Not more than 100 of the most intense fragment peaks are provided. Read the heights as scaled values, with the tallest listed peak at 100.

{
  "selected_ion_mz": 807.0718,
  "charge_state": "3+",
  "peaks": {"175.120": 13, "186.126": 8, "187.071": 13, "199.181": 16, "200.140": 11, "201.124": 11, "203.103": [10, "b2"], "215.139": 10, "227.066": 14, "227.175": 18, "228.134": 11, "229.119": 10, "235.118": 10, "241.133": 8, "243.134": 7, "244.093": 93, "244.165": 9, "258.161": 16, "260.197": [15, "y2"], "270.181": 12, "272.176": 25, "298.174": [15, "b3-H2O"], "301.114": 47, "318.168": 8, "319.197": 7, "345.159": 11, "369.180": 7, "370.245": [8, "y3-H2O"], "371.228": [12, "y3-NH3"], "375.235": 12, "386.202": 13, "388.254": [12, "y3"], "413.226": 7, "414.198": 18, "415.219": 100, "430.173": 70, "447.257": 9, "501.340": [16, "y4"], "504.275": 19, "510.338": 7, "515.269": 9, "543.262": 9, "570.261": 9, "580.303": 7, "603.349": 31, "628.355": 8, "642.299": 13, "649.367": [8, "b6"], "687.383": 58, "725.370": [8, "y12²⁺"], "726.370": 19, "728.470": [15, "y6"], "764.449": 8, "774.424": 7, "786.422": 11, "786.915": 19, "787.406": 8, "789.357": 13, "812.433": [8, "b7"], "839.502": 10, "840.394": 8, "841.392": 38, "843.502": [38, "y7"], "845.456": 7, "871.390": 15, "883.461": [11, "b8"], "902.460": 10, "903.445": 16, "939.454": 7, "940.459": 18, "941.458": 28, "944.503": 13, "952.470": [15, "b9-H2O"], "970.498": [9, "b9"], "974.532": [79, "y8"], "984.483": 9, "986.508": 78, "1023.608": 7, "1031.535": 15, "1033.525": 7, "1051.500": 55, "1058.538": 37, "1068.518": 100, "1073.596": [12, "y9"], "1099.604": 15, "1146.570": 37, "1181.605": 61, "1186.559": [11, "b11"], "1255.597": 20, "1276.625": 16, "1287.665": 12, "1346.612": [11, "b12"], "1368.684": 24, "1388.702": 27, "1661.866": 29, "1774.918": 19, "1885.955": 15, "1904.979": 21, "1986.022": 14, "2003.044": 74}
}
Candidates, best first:
1) TTIPHVYASTDC[Carbamidomethyl]VMDNLLQLK [highly likely]
Modifications: carbamidomethylation on C12
Molecular formula: C105H171N27O34S2
Calculated mass: 2418.1923 Da
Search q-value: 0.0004
Protein's organism: Nematostella vectensis
Order not shown by the fragments: I3-V6, T10-D11, N16-L17, L20-K21

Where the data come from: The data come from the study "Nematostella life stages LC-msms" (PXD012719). The sample originates from Nematostella vectensis. Proteins were subjected to digestion with trypsin. Data were collected on Q Exactive. Multiply charged fragments may be listed at their singly charged m/z, since the data were charge-deconvoluted.